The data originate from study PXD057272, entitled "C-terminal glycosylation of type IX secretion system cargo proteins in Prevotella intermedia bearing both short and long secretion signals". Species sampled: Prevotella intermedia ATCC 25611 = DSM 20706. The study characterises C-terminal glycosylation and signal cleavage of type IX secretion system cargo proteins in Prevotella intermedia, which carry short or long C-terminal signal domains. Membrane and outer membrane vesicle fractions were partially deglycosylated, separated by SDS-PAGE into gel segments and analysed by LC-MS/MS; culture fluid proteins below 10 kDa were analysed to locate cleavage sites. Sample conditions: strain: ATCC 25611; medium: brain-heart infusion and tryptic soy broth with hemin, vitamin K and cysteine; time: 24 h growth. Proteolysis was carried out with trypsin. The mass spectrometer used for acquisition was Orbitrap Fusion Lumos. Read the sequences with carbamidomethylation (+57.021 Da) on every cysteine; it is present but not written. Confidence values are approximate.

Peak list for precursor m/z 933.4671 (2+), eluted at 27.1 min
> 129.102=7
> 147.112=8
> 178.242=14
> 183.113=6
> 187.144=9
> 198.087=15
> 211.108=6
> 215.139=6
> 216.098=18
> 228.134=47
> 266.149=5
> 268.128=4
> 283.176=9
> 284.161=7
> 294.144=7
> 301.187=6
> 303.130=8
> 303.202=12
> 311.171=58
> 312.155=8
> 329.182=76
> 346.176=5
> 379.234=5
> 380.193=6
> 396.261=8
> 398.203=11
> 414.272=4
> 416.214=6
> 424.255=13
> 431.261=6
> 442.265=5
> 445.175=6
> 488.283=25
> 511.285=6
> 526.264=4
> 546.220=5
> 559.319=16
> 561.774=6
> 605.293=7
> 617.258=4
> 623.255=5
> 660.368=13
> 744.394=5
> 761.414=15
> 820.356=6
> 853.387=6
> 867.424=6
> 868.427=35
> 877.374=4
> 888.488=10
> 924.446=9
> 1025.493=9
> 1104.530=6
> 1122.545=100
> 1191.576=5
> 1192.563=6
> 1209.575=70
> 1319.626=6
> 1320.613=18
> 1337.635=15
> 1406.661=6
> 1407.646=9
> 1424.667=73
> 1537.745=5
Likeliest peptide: INTISQSPTM[Dioxidation]TTAGQGVK
Probability correct: 90%
PTMs: dioxidation on M10 | Chemical formula: C76H132N22O30S | Intensity explained: 80% | Cleavages seen: 15 of 17 | Observed mass: 1864.920 Da
Peak labels: 129.102 y1-H2O, 147.112 y1, 187.144 int. TI-CO, 198.087 int. NT-H2O, 211.108 b2-NH3, 215.139 int. TI, 216.098 int. NT, 228.134 b2, 301.187 a3, 303.130 int. SQS, 303.202 y3, 311.171 b3-H2O, 312.155 b3-NH3, 329.182 b3, 414.272 a4, 416.214 int. NTIS, 424.255 b4-H2O, 431.261 y4, 442.265 b4, 488.283 y5, 511.285 b5-H2O, 559.319 y6, 561.774 y11++, 605.293 y12++, 660.368 y7, 744.394 b7, 761.414 y8, 924.446 y9, 1025.493 y10, 1104.530 y11-H2O, 1122.545 y11, 1191.576 y12-H2O, 1209.575 y12, 1319.626 y13-H2O, 1320.613 y13-NH3, 1337.635 y13, 1406.661 y14-H2O, 1407.646 y14-NH3, 1424.667 y14, 1537.745 y15